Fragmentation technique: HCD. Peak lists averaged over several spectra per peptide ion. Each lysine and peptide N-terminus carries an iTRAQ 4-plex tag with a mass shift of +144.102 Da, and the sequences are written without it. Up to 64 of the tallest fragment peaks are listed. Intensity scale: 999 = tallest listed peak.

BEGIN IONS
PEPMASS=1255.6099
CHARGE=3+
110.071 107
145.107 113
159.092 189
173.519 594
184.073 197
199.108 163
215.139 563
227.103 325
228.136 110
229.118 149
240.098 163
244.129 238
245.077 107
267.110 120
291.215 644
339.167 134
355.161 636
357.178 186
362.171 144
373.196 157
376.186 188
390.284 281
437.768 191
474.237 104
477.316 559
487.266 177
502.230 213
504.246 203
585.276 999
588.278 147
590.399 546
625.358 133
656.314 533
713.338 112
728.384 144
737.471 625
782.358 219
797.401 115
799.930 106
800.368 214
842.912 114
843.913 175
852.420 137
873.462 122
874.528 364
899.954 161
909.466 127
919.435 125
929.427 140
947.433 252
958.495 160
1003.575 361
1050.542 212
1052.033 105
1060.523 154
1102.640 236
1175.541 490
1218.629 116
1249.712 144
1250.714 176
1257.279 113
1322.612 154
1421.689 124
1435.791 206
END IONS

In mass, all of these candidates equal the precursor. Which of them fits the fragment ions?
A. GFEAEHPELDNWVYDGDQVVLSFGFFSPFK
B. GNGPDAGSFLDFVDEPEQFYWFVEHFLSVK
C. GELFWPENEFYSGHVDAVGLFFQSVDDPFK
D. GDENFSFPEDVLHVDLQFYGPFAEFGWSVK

B, namely GNGPDAGSFLDFVDEPEQFYWFVEHFLSVK.

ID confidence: confident, 99%
Fragment annotation: 291.215 [y1]; 390.284 [y2]; 477.316 [y3]; 590.399 [y4]; 737.471 [y5]; 874.528 [y6]; 437.768 [y6++]; 1003.575 [y7]; 1102.640 [y8]; 1249.712 [y9]; 625.358 [y9++]; 1435.791 [y10]; 799.930 [y11++]; 873.462 [y12++]; 1050.542 [y15++]; 373.196 [b3]; 585.276 [b5]; 656.314 [b6]; 713.338 [b7]; 800.368 [b8]; 947.433 [b9]; 1060.523 [b10]; 1175.541 [b11]; 1322.612 [b12]; 1421.689 [b13]; 782.358 [b8-H2O]; 929.427 [b9-H2O]; 919.435 [a9]; 199.108 [int(EP-CO)]; 227.103 [int(EP)]; 229.118 [int(LD)]; 245.077 [int(DE)]; 267.110 [int(EH)]; 355.161 [int(PEQ)]; 362.171 [int(DFV)]; 376.186 [int(FLD)]; 502.230 [int(PEQF)]; 110.071 [Imm-H]; 159.092 [Imm-W]; 145.107 [intact tag]; 1250.714 [y9 13C]